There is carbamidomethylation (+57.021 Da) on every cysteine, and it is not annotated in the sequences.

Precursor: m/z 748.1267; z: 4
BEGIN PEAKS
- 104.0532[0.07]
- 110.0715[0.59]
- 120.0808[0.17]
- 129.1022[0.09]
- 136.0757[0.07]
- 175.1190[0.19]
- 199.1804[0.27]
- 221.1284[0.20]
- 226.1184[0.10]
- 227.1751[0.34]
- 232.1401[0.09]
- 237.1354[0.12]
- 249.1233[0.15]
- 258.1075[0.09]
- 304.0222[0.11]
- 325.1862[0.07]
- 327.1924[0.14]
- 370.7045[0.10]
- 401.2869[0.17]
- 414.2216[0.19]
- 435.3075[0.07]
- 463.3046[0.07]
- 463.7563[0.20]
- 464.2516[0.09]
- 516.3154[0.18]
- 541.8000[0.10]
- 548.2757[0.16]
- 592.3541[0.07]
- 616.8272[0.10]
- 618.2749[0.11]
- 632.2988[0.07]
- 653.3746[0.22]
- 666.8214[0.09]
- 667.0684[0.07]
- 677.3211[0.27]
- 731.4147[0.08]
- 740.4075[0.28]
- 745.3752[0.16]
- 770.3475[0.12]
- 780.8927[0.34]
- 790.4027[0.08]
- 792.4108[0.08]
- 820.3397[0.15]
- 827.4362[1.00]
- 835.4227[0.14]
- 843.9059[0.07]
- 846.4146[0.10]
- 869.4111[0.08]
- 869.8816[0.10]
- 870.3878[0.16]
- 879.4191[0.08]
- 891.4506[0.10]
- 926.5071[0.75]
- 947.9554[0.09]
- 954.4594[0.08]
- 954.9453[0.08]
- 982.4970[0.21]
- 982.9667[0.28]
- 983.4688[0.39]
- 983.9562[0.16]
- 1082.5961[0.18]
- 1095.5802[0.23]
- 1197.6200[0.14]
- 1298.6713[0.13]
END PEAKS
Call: ILVHENEFIHAGEAMTDGVVSSHDILR, probability 99%
Mass error: +0.4 ppm
Matched intensity: 76%
Bonds covered: 22 of 26
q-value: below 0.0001
Protein match: Multifunctional fusion protein (rpoB, A0ABN0B7Z4)
Organism: Helicobacter cinaedi
Assigned peaks: y1 (175.1190), y3 (401.2869), y4 (516.3154), y5 (653.3746), y5²⁺ (327.1924), y6 (740.4075), y6²⁺ (370.7045), y7 (827.4362), y7²⁺ (414.2216), y8 (926.5071), y8²⁺ (463.7563), y10 (1082.5961), y10²⁺ (541.8000), y11 (1197.6200), y12 (1298.6713), y16²⁺ (843.9059), y17²⁺ (879.4191), y18²⁺ (947.9554), y18³⁺ (632.2988), y24⁴⁺ (666.8214), b2 (227.1751), b4 (463.3046), b5 (592.3541), b7 (835.4227), b8 (982.4970), b9 (1095.5802), b10²⁺ (616.8272), b13²⁺ (745.3752), b14²⁺ (780.8927), b15²⁺ (846.4146), b17²⁺ (954.4594), b18²⁺ (982.9667), a2 (199.1804), a4 (435.3075), int(VH) (237.1354), int(AGE) (258.1075), imm(M) (104.0532), imm(H) (110.0715), imm(F) (120.0808), y24⁴⁺ 13C (667.0684), b18²⁺ 13C (983.4688)

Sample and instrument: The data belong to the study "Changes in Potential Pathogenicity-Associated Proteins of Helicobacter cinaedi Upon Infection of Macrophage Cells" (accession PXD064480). Organism of origin: Helicobacter cinaedi CCUG 18818 = ATCC BAA-847. Conditions of this sample: strain: ATCC BAA-847. Proteins were cut into peptides with trypsin. Recorded on Q Exactive HF.